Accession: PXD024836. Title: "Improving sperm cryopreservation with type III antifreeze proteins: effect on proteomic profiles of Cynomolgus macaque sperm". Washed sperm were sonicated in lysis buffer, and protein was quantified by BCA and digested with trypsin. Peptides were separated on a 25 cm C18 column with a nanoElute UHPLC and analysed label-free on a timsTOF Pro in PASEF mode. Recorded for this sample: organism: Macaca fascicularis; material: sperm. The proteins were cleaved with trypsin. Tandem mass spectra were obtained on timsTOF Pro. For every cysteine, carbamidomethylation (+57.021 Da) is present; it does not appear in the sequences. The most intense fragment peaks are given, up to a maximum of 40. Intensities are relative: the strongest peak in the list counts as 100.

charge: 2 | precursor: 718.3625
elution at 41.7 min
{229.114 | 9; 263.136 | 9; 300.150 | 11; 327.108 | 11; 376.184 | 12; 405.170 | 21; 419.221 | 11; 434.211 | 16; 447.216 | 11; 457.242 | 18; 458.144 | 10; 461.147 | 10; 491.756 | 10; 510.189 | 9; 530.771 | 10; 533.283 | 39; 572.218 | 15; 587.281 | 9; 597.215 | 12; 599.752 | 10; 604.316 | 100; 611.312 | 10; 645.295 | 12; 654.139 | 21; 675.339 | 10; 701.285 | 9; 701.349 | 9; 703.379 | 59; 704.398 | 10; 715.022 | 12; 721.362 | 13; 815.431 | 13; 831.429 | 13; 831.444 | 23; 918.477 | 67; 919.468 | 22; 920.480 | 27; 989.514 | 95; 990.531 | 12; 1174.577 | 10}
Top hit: LDFAASQVAVMQR (confidence 99%)
Modifications: none; Chemical formula: C62H102N18O19S; Precursor mass error: -12.9 ppm; Matched intensity: 58%; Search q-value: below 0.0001; Precursor neutral mass: 1434.710 Da
Annotated peaks:
229.114	b2
376.184	b3
405.170	int DFAA
434.211	y3
447.216	b4
530.771	y10 2+
533.283	y4
587.281	b6-H2O
604.316	y5
703.379	y6
831.444	y7
918.477	y8
989.514	y9